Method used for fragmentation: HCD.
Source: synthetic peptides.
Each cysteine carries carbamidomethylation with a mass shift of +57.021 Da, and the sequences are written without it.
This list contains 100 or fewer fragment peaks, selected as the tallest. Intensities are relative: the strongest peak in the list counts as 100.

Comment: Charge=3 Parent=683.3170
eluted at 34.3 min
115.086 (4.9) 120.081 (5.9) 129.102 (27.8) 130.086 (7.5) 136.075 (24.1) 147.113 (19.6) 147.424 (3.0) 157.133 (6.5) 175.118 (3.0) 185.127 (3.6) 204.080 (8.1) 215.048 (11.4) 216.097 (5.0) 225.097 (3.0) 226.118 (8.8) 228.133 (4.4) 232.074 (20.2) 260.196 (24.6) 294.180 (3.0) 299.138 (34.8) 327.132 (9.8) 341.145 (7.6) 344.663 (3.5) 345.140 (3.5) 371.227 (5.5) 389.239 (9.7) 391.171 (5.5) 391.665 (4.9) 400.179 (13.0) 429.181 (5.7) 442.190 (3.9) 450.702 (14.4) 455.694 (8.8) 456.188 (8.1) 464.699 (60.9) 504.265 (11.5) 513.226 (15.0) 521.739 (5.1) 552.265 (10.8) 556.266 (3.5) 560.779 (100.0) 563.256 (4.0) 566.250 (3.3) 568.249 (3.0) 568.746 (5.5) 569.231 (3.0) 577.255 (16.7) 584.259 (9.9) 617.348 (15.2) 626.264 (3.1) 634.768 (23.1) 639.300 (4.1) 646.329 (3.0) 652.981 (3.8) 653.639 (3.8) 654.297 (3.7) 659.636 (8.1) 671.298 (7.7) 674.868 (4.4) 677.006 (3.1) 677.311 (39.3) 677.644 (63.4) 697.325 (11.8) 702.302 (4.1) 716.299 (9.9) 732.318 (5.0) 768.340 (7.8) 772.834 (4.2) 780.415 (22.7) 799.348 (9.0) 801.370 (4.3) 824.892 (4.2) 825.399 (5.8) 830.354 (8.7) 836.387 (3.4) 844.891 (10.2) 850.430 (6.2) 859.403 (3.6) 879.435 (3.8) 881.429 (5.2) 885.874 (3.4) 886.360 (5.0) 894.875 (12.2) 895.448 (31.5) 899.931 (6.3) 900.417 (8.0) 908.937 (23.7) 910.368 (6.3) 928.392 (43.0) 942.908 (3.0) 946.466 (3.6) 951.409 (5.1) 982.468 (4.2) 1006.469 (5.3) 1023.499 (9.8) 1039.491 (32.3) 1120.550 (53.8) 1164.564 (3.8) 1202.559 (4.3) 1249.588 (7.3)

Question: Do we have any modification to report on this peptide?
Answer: The answer is no.

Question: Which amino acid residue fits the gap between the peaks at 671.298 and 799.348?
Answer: Measured gap 128.050 versus residue mass 128.059: a match to glutamine (Q).

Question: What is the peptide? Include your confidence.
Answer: ACKSHSQEPQDYLDELK - 0.99

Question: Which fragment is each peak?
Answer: 147.113 y1, 260.196 y2, 389.239 y3, 504.265 y4, 617.348 y5, 780.415 y6, 1023.499 y8, 1120.550 y9, 560.779 y9++, 1249.588 y10, 801.370 y13++, 844.891 y14++, 908.937 y15++, 659.636 y16+++, 232.074 b2, 584.259 b5, 671.298 b6, 799.348 b7, 400.179 b7++, 928.392 b8, 464.699 b8++, 513.226 b9++, 577.255 b10++, 634.768 b11++, 716.299 b12++, 772.834 b13++, 830.354 b14++, 894.875 b15++, 951.409 b16++, 129.102 y1-H2O, 130.086 y1-NH3, 371.227 y3-H2O, 1006.469 y8-NH3, 552.265 y9-NH3++, 899.931 y15-H2O++, 900.417 y15-NH3++, 566.250 b5-H2O, 391.171 b7-H2O++, 391.665 b7-NH3++, 455.694 b8-H2O++, 456.188 b8-NH3++, 568.249 b10-H2O++, 568.746 b10-NH3++, 885.874 b15-H2O++, 886.360 b15-NH3++, 942.908 b16-NH3++, 204.080 a2, 556.266 a5, 677.311 parent-H2O+++, 677.644 parent-NH3+++, 216.097 int SQ, 225.097 int SH, 226.118 int PQ, 341.145 int PQD, 345.140 int SQE, 442.190 int SQEP, 732.318 int PQDYLD, 136.075 imm Y